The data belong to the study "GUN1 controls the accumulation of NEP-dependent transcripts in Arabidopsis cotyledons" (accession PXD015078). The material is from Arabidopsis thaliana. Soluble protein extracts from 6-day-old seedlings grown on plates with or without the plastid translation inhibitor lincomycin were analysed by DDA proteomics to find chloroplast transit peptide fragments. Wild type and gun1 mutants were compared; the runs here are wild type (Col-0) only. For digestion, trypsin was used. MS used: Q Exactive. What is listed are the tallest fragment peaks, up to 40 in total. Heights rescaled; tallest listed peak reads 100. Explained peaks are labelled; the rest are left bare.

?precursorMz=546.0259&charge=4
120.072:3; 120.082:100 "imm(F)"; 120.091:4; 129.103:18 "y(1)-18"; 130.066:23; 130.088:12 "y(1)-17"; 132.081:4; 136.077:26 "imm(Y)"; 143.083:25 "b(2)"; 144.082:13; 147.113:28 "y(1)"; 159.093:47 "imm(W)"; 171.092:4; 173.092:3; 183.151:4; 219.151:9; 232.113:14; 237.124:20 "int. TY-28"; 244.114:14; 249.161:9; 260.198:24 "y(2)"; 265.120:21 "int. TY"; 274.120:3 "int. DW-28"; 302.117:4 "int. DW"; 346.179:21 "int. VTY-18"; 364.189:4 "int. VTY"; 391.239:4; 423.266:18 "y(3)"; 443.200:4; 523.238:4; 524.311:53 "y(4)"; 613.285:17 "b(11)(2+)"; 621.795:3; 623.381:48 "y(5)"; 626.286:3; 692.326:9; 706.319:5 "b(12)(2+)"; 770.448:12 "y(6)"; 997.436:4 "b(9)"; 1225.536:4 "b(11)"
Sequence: AAEEAHKEMLDWFVTYIK (99%)
Mods: none | Elemental formula: C101H149N23O29S | Precursor mass error: +6.1 ppm | Intensity explained: 79% | Precursor neutral mass: 2180.074 Da